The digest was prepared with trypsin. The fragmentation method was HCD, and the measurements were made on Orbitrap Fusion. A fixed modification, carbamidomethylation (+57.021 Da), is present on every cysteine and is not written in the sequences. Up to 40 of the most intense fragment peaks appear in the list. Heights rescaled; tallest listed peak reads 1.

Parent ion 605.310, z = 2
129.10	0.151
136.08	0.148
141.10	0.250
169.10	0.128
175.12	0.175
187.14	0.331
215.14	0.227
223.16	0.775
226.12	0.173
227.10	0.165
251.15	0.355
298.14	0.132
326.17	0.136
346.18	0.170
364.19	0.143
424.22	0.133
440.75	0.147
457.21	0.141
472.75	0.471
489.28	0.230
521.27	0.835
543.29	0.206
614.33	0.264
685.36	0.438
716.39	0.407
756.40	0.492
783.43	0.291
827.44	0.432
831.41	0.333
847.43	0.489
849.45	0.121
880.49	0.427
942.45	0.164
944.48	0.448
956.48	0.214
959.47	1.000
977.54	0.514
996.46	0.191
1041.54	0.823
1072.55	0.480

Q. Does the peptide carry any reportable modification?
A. The answer is no.

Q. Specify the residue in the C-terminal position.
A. The residue is arginine (R).

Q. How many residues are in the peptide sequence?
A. 9 residues long.

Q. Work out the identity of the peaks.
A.
175.12: y1
716.39: y5
831.41: y6
959.47: y7
1072.55: y8
251.15: b2
942.45: y7-NH3
223.16: a2

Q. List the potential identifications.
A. HIQDLNWQR 0.99

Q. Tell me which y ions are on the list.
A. y1, y5, y6, y7 and y8.